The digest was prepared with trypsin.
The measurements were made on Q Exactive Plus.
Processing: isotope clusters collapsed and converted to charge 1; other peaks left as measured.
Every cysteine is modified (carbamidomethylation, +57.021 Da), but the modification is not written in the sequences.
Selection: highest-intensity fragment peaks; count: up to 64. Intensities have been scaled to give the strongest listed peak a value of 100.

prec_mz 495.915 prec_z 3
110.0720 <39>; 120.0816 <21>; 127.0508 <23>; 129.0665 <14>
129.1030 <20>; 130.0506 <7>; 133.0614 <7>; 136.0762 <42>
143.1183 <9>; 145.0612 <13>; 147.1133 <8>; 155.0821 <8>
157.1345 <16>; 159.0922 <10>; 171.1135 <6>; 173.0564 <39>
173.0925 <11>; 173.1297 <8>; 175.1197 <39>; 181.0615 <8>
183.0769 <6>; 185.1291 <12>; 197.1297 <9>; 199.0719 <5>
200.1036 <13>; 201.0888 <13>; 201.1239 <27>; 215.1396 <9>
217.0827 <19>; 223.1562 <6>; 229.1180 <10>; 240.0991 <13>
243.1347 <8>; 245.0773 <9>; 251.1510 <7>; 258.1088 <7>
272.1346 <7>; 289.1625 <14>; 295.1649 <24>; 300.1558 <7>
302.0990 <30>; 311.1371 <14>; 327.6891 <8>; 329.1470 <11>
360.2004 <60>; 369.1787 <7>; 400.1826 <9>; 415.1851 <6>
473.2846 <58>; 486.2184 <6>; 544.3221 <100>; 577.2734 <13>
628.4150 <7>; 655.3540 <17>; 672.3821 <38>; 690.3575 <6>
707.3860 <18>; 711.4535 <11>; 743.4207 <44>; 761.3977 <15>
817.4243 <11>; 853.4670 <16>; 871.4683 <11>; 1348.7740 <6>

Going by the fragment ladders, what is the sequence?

The precursor ion (m/z 495.915, charge 3+) has a neutral mass of 1484.723 Da.

y series, C-terminal residue first, counted from water plus a proton (19.018):
y1 175.1197: +156.1019 = R
y2 289.1625: +114.0428 = N
y3 360.2004: +71.0379 = A
y4 473.2846: +113.0842 = L/I
y5 544.3221: +71.0375 = A
y6 672.3821: +128.0600 = Q
y7 743.4207: +71.0386 = A
Final y -> MH+: 742.31 = a stretch of undetermined residues

b series, reading in from the N-terminus, initial value a proton (1.007):
b2 173.0564: +172.0491 = possibly D + G (order not shown)
b3 302.0990: +129.0426 = E
b4 415.1851: +113.0861 = L/I
b5 486.2184: +71.0333 = A

From b 486.2184, y 743.4207 and the neutral mass: 257.10 = possibly A + W, or C(+57.02) + P, or E + Q (order not shown)

Reading, N- to C-terminus: {172.0491}ELA{257.10}AQALANR (unresolved stretches are given as masses). Leu and Ile weigh the same, so both are written L.

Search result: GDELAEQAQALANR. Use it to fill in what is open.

- GD: calculated 172.048, observed 172.0491
- EQ: calculated 257.101, observed 257.10
The peptide's calculated mass is 1484.722 Da.

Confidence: 99%
Matched peaks: a2 (145.0612), internal LA-CO (157.1345), b2 (173.0564), internal AE-CO (173.0925), y1 (175.1197), internal AE-H2O (183.0769), internal LA (185.1291), internal QA (200.1036), internal AE (201.0888), internal EL-CO (215.1396), internal DE-CO (217.0827), internal EQ-H2O (240.0991), internal EL (243.1347), internal DE (245.0773), internal EQ (258.1088), y2-NH3 (272.1346), y2 (289.1625), b3 (302.0990), internal AEQ-H2O (311.1371), internal AEQ (329.1470), y3 (360.2004), internal AEQA (400.1826), b4 (415.1851), y4 (473.2846), b5 (486.2184), y5 (544.3221), y6-NH3 (655.3540), y6 (672.3821), y7 (743.4207)